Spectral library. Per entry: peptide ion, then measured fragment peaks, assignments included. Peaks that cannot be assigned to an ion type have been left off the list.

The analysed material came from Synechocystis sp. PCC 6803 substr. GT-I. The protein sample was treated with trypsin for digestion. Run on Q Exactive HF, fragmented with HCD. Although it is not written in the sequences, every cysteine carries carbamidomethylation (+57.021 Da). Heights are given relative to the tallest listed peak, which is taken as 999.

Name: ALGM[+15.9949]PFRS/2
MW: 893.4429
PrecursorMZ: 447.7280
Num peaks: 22
70.0659 50 Imm-P
86.0970 967 Imm-L/I
120.0811 41 Imm-F
157.1336 999 a2
171.1129 31 internal-LG
185.1286 256 b2
205.0642 112 internal-GM[+15.9949]
242.1499 300 b3
253.6397 51 y4^2+
262.1516 36 y2
295.1583 27 y5-64^2+
318.1485 31 y5-18^2+
327.1585 14 y5^2+
389.1850 48 b4
401.2310 14 internal-PFR
415.7294 101 parent-64^2+
438.7256 46 parent-18^2+
489.2455 44 y4-17
506.2724 873 y4
646.3310 314 y6-64
653.3063 19 y5
710.3287 311 y6
Assignment confidence: 95%

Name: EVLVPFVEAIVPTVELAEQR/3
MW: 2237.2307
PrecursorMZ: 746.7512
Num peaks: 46
171.1129 40 internal-PT-28
175.1192 30 y1
181.0973 29 internal-PT-18
197.1282 12 internal-VP
199.1083 48 internal-PT
201.1236 134 a2
211.1075 28 b2-18
217.1338 40 internal-PF-28
229.1183 164 b2
245.1287 77 internal-PF
280.1654 22 internal-VPT-18
298.1767 16 internal-VPT
300.1557 26 internal-VEA
303.1775 72 y2
314.1713 13 internal-EAI
324.1917 98 b3-18
342.2025 160 b3
344.1971 76 internal-VPF
413.2394 25 internal-VEAI
413.2761 22 a4
423.2598 57 b4-18
427.2190 48 internal-PTVE
432.2196 34 y3
441.2708 54 b4
473.2400 141 internal-PFVE
503.2574 63 y4
512.7741 13 y9-18^2+
521.7799 138 y9^2+
544.2769 216 internal-PFVEA
571.3156 22 y10^2+
616.3409 84 y5
657.3609 170 internal-PFVEAI
685.3920 43 b6
784.4594 30 b7
844.4515 101 y7
913.5062 39 b8
945.5006 88 y8
984.5407 95 b9
1024.5447 49 y9-18
1042.5535 999 y9
1097.6263 27 b10
1141.6224 135 y10
1254.7078 42 y11
1325.7474 27 y12
1454.7827 34 y13
1553.8491 13 y14
Assignment confidence: 99%

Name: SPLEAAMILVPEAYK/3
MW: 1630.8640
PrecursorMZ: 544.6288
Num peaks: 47
129.1023 58 y1-18
130.0864 28 y1-17
136.0758 39 Imm-Y
147.1128 68 y1
169.1340 11 internal-VP-28
183.1492 41 internal-PL-28
185.0923 13 b2
185.1650 93 internal-LV-28
197.1290 12 internal-VP
199.1079 44 internal-PE-28
199.1810 26 internal-IL-28
211.1445 29 internal-PL
213.1603 39 internal-LV
227.1029 127 internal-PE
227.1753 10 internal-IL
280.1671 11 b3-18
298.1400 221 internal-PEA
298.1759 18 b3
310.1767 98 y2
326.1729 10 internal-VPE
340.1872 73 internal-PLE
381.2132 191 y3
397.2094 24 internal-VPEA
411.2245 65 internal-PLEA
427.2210 44 b4
461.2026 85 internal-PEAY
480.2465 10 b5-18
482.2614 54 internal-PLEAA
492.2479 23 y4-18
498.2564 68 b5
510.2571 67 y4
541.2968 40 a6
551.2825 59 b6-18
569.2932 321 b6
589.3008 26 y5-18
607.3090 999 y5
613.3002 54 internal-PLEAAM
672.3391 40 a7
682.3235 68 b7-18
700.3335 341 b7
706.3772 228 y6
785.4202 40 a8
795.4088 31 b8-18
813.4175 273 b8
819.4619 178 y7
908.4973 13 b9-18
926.5038 39 b9
Assignment confidence: 99%

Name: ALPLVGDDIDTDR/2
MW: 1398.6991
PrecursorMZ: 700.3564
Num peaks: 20
157.1337 290 a2
175.1193 189 y1
185.1284 143 b2
272.1241 69 internal-VGD
282.1820 157 b3
310.2120 142 internal-PLV
330.1659 22 internal-IDT
391.1935 127 y3
395.2649 58 b4
401.1669 24 internal-GDDI
482.2601 29 internal-PLVGD
506.2202 72 y4
608.2964 667 y11^2+
619.3054 123 y5
734.3304 133 y6
849.3578 104 y7
906.3802 999 y8
1005.4484 819 y9
1118.5291 190 y10
1215.5826 203 y11
Assignment confidence: 99%

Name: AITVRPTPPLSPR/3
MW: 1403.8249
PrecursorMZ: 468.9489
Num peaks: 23
112.0872 14 Imm-R-17
157.1337 443 a2
173.1286 38 internal-TV-28
175.1192 164 y1
185.1286 124 b2
201.1237 20 internal-TV
255.1453 41 y2-17
285.1729 23 y5^2+
333.7008 103 y6^2+
342.1770 12 y3-17
357.2254 39 internal-TVR
359.2024 16 y3
472.2896 39 y4
560.3370 85 y10^2+
569.3410 178 y5
601.8535 20 y11-18^2+
610.8594 999 y11^2+
666.3927 22 y6
667.4011 52 y12^2+
711.4494 13 a7
721.4343 37 b7-18
739.4453 55 b7
864.4953 65 y8
Assignment confidence: 99%